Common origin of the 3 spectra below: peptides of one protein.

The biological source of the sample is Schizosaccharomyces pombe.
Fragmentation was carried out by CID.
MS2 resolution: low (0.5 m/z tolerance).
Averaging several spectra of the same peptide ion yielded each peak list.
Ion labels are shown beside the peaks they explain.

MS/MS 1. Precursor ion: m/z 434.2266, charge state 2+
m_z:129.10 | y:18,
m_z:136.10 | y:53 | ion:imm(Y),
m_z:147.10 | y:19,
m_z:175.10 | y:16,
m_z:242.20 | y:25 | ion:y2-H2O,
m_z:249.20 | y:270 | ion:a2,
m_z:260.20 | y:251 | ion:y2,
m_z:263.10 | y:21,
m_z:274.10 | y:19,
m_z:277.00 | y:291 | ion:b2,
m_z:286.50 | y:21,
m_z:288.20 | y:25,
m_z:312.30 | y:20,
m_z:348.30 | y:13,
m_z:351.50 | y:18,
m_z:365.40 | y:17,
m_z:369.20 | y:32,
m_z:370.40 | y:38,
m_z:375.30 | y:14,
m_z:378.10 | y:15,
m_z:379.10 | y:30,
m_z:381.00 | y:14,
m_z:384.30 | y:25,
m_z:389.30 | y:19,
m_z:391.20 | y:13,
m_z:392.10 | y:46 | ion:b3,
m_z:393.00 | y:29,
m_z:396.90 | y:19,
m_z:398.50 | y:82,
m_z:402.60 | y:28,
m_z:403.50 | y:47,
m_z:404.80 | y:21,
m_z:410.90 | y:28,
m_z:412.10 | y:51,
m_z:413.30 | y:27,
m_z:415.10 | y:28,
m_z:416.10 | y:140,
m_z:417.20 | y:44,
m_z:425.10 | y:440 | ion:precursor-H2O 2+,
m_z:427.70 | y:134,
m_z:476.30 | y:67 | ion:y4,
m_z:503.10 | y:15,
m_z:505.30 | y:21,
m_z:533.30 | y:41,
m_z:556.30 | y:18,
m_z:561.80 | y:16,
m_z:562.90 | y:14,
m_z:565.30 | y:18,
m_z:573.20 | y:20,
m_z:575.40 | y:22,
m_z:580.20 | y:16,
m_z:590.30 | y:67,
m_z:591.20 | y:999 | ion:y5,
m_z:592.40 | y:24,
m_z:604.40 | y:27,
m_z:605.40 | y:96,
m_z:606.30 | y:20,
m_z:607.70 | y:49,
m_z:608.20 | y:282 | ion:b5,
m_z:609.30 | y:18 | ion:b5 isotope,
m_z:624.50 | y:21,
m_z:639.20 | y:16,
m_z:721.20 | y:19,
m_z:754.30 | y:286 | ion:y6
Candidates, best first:
* IYDTDIK, confident, 99%

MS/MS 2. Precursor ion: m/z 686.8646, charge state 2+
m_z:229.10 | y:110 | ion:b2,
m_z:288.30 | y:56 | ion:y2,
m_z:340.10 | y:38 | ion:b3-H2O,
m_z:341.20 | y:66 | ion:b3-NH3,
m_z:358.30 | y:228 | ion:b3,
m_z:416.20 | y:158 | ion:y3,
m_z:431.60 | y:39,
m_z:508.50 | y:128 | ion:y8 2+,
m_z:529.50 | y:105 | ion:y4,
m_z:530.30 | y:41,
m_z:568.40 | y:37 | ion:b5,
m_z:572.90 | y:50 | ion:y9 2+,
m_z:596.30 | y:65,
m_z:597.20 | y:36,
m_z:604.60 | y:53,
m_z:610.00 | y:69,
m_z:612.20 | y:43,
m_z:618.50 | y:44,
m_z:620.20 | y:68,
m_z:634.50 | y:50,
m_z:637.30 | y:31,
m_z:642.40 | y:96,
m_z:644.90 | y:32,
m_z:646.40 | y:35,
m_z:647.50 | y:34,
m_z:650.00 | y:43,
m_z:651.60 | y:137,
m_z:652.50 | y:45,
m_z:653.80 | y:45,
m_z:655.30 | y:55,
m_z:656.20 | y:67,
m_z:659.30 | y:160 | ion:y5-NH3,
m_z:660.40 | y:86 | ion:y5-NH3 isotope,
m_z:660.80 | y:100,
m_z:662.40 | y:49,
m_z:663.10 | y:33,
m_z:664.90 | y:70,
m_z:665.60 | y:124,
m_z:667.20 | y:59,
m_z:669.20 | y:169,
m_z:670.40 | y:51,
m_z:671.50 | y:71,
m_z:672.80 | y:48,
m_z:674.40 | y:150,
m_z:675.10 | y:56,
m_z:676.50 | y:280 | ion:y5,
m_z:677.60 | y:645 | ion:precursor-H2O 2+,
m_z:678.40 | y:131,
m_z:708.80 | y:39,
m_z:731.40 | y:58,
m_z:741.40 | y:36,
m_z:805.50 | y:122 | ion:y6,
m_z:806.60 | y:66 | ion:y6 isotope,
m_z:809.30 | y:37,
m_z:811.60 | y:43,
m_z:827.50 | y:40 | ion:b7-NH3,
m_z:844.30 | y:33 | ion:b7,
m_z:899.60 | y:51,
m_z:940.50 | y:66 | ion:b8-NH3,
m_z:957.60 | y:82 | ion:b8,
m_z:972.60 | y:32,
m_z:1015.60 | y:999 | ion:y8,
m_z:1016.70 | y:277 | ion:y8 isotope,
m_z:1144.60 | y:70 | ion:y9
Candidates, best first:
* NNEPIEFIQLR, confident, 99%

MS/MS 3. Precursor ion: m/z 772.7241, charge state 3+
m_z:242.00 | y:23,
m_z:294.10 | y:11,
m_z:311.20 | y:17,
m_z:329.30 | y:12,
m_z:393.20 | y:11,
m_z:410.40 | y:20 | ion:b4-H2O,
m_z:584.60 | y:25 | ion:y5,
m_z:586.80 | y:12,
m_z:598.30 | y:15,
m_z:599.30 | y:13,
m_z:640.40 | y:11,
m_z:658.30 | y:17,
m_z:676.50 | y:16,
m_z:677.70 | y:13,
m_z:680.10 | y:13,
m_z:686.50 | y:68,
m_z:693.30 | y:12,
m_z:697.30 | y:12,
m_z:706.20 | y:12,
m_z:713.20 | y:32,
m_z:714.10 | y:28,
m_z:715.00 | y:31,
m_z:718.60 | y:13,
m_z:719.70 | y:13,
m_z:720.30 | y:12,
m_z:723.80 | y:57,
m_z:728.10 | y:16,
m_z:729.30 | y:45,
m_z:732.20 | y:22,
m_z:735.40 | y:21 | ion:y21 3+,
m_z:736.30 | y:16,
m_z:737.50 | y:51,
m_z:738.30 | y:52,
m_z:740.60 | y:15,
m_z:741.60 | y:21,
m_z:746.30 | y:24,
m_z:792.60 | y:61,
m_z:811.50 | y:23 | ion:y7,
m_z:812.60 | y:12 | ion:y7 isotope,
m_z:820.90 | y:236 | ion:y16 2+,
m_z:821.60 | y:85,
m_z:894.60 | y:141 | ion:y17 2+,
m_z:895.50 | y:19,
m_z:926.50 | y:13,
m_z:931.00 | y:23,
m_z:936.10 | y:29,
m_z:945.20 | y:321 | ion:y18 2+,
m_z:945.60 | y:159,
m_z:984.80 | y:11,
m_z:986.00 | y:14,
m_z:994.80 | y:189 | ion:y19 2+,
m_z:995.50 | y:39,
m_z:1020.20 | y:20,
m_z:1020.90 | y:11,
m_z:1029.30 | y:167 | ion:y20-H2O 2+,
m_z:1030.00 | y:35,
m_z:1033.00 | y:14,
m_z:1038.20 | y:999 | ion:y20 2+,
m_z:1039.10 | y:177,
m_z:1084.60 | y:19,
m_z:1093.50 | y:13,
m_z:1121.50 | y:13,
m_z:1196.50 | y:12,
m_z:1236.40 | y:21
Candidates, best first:
* IQSVTFGSANDNASLQVHNVSK, confident, 99%

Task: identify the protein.
Protein csx2 (csx2, Q9UUE2).

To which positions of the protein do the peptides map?
IQSVTFGSANDNASLQVHNVSK (15-36), NNEPIEFIQLR (49-59), IYDTDIK (349-355).

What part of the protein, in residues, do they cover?
Coverage: 40 of 870 residues, 5%.